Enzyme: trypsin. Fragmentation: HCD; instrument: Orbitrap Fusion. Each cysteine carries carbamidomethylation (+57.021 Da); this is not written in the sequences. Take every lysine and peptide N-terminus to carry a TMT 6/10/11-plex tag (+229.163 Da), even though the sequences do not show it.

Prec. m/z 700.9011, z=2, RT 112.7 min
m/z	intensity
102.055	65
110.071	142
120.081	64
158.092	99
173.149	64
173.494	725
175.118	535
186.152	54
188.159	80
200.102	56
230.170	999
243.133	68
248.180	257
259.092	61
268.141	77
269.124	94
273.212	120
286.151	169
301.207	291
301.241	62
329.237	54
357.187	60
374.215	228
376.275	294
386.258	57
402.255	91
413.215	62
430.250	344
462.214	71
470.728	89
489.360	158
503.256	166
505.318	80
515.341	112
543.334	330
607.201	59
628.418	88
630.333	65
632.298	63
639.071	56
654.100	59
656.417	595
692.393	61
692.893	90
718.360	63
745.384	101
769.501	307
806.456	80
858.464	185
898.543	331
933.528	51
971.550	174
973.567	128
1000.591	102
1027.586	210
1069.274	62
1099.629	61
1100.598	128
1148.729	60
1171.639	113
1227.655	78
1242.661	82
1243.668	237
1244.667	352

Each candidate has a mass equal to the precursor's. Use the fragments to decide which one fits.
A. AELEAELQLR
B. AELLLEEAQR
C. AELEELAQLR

Candidate B.

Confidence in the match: secure, 99%
Annotation:
102.055 imm. E
158.092 y1-NH3
175.118 y1
200.102 int(AQ)
230.170 intact tag
243.133 int(EL)
259.092 int(EE)
273.212 a1
286.151 y2-NH3
301.207 b1
357.187 y3-NH3
374.215 y3
402.255 a2
430.250 b2
503.256 y4
515.341 a3
543.334 b3
628.418 a4
632.298 y5
656.417 b4
692.393 prec-NH3++
692.893 prec-NH3++ 13C
745.384 y6
769.501 b5
858.464 y7
898.543 b6
971.550 y8
1027.586 b7
1100.598 y9